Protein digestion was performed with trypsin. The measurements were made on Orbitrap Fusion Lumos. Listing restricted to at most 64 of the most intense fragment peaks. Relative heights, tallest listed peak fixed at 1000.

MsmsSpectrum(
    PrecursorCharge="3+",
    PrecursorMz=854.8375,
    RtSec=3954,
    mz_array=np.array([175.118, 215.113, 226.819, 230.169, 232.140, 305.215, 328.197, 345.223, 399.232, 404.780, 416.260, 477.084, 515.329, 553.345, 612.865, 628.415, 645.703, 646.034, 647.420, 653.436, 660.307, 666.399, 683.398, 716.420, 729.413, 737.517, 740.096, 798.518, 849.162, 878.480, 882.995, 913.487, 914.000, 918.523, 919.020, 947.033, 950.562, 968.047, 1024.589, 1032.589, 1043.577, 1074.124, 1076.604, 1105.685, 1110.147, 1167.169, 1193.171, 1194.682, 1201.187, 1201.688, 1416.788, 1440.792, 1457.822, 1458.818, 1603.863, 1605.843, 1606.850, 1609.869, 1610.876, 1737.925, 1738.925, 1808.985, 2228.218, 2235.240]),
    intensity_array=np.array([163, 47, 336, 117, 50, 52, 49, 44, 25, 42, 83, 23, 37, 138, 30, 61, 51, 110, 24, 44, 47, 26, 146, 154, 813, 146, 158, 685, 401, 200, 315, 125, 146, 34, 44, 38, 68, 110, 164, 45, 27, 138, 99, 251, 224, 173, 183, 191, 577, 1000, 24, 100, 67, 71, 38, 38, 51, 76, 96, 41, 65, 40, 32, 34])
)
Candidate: [TMTpro]-K[TMTpro]APAEPQRYDAVLVAIGR [0.99]
Precursor error: -1.3 ppm
Share of listed intensity explained: 48%
Observed mass: 2561.491 Da
Order not fixed by the main ion series: P3-E5, P6-R8, Y9-D10, A11-V12
Assigned peaks: 175.118 y1, 215.113 y2-17, 232.140 y2, 305.215 cleaved tag, 328.197 y3-17, 345.223 y3, 399.232 y4-17, 404.780 b2^2, 416.260 y4, 515.329 y5, 553.345 b5^2, 628.415 y6, 660.307 int PQRYD, 729.413 y13^2, 737.517 b1, 798.518 y8, 849.162 parent-17^3, 882.995 b10^2, 968.047 b12^2, 1024.589 b13^2, 1074.124 b14^2, 1076.604 y10, 1105.685 b5, 1440.792 y13-17, 1457.822 y13, 1458.818 y13+i, 1737.925 y16-17, 1738.925 y16-17+i